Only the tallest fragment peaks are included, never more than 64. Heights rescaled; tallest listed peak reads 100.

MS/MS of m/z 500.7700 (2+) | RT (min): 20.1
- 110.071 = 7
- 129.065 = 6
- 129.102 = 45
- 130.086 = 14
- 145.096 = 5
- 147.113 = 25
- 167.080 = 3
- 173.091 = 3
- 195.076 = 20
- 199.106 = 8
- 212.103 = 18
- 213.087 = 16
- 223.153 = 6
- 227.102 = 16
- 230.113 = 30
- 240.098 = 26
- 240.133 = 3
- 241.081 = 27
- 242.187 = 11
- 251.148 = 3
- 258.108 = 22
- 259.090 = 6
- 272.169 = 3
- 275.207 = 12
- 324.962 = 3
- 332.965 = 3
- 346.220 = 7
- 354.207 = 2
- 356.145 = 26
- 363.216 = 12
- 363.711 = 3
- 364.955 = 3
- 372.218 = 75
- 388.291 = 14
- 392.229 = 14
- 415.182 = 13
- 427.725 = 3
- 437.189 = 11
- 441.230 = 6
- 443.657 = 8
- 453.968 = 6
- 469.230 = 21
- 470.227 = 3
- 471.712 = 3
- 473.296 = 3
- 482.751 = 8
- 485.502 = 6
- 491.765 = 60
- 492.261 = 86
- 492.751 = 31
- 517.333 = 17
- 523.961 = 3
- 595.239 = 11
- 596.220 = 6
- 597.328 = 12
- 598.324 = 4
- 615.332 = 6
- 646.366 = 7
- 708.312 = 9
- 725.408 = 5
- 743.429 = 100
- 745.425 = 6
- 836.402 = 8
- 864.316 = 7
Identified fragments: 147.113 is y1+ +K, 275.207 is y2+ +K, 388.291 is y3+ +L, 517.333 is y4+ +E, 743.429 is y6+ +PE, 372.218 is y6++, 258.108 is b2+ +QE, 129.102 is y1-H2O+, 130.086 is y1-NH3+, 363.216 is y6-H2O++, 240.098 is b2-H2O+, 241.081 is b2-NH3+, 595.239 is b5-H2O+, 596.220 is b5-NH3+, 708.312 is b6-H2O+, 230.113 is a2+, 491.765 is prec-H2O++, 492.261 is prec-NH3++, 199.106 is int EP-CO, 227.102 is int EP, 242.187 is int LK, 259.090 is int EE, 356.145 is int EPE, 469.230 is int PEEL
Call: QEPEELKK, 99%
Molecular formula: C43H73N11O16; Calculated mass: 999.5237 Da; Bonds covered: 5 of 7; Protein's organism: Homo sapiens; Observed mass: 999.525 Da

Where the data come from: Biological source: Homo sapiens. The digest was prepared with trypsin. Fragmentation was done with HCD.